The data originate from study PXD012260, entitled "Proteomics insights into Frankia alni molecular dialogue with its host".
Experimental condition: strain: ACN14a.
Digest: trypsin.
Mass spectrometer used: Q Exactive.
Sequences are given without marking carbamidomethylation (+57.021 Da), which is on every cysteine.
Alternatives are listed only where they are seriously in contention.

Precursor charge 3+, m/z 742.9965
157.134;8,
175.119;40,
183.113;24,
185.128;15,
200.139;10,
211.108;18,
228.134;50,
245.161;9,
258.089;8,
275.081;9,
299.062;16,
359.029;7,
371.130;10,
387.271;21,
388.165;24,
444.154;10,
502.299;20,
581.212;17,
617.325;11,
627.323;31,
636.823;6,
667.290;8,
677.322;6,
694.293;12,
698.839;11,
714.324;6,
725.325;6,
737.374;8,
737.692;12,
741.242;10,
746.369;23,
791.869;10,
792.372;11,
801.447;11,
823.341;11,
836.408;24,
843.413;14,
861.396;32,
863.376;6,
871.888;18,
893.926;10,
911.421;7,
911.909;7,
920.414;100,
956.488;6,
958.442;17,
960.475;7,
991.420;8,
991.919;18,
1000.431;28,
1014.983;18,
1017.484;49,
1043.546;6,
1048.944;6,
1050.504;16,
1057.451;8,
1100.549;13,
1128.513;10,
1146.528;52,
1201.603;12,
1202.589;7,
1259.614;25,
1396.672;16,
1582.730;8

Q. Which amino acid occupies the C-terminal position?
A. It is arginine (R).

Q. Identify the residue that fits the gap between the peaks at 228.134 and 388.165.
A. With a residue mass of 160.031, cysteine (C) with carbamidomethylation matches the gap of 160.031.

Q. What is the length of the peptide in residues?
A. It contains 19 residues.

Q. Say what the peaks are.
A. 920.414: y16++, 1146.528: y10, 228.134: b2, 1017.484: y9, 175.119: y1, 861.396: y7, 1000.431: y17++, 1259.614: y11, 388.165: b3, 746.369: y6, 387.271: y3, 502.299: y4, 991.919: y17-NH3++, 871.888: y15++, 211.108: b2-NH3, 581.212: internal PCGEH, 1396.672: y12, 698.839: y12++, 617.325: y5, 792.372: y14++ M+1, 444.154: internal PCGE, 1128.513: y10-H2O, 791.869: y14++, 200.139: a2, 275.081: internal NC, 991.420: y17-H2O++, 1582.730: y14, 1057.451: y18++, 667.290: y17+++, 258.089: internal CP, 911.909: y16-NH3++, 1048.944: y18-NH3++, 863.376: y15-NH3++

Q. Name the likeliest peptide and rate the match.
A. LNCPCGEHIEGVDEDDLVR, probability 99%